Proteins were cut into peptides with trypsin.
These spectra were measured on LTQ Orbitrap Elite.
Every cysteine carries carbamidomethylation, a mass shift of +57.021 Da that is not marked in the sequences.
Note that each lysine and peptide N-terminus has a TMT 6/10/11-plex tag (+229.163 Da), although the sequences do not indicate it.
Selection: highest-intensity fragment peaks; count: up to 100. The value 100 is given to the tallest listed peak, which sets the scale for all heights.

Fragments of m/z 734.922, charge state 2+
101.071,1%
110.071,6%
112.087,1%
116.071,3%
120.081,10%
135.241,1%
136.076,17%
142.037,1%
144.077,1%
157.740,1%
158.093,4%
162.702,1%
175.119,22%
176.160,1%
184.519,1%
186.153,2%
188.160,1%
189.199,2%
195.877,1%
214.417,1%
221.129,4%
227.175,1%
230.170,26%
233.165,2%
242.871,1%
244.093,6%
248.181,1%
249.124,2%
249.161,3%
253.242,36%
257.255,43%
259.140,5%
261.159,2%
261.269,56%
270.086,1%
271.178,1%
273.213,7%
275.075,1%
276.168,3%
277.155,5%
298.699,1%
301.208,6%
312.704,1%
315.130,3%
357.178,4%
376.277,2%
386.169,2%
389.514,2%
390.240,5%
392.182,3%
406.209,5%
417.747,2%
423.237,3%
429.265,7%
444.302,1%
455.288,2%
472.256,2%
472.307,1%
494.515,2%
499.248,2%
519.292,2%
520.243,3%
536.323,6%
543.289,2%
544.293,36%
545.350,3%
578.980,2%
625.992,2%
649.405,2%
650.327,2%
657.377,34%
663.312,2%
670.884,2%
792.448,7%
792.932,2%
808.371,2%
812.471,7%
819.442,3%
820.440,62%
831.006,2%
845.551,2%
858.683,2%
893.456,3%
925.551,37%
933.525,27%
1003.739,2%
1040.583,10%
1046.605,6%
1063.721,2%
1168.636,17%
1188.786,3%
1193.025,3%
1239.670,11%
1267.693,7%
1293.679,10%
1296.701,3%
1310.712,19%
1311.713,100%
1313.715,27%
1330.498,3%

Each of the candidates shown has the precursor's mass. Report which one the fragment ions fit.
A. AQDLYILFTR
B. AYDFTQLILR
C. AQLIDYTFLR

A

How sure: very high
Peak identities: [(820.440, "b5"), (925.551, "y7"), (544.293, "b3"), (657.377, "b4"), (933.525, "b6"), (230.170, "tag ion"), (175.119, "y1"), (136.076, "imm(Y)"), (1168.636, "y9"), (1040.583, "y8"), (120.081, "imm(F)"), (812.471, "y6"), (792.448, "a5"), (273.213, "a1"), (429.265, "b2"), (301.208, "b1"), (536.323, "y4"), (244.093, "int(QD)"), (1046.605, "b7"), (259.140, "y2-17"), (406.209, "y3-17"), (390.240, "int(LYI)"), (277.155, "int(LY)"), (158.093, "y1-17"), (221.129, "int(FT-28)"), (357.178, "int(QDL)"), (249.161, "int(LY-28)"), (423.237, "y3"), (276.168, "y2"), (392.182, "int(DLY)"), (520.243, "int(QDLY)"), (233.165, "int(LF-28)"), (519.292, "y4-17"), (261.159, "int(LF)"), (249.124, "int(FT)"), (649.405, "y5"), (101.071, "imm(Q)"), (112.087, "imm(R-17)"), (227.175, "int(IL)")]